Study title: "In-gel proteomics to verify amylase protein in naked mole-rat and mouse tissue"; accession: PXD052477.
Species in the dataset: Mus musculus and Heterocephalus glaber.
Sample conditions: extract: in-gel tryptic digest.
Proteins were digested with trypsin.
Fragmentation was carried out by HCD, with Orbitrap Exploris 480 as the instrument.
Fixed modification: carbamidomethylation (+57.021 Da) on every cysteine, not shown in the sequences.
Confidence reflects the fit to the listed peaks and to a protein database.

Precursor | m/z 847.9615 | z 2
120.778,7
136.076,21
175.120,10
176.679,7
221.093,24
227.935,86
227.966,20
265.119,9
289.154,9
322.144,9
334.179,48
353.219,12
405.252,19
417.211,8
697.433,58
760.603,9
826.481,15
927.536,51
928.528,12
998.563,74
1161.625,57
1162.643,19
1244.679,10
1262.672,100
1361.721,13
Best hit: YGLVTYATEPNVLVR - 99%
Elemental formula: C78H123N19O23; Calculated mass: 1693.9039 Da; Mass error: +2.7 ppm; Bonds covered: 9 of 14; Neutral mass: 1693.908 Da; Residues the ladder does not order: Y1-G2, P10-V14
Marked peaks:
136.076 → Imm-Y
175.120 → y1
221.093 → b2
265.119 → internal-TY
334.179 → b3
697.433 → y6
826.481 → y7
927.536 → y8
998.563 → y9
1161.625 → y10
1244.679 → y11-H2O
1262.672 → y11
1361.721 → y12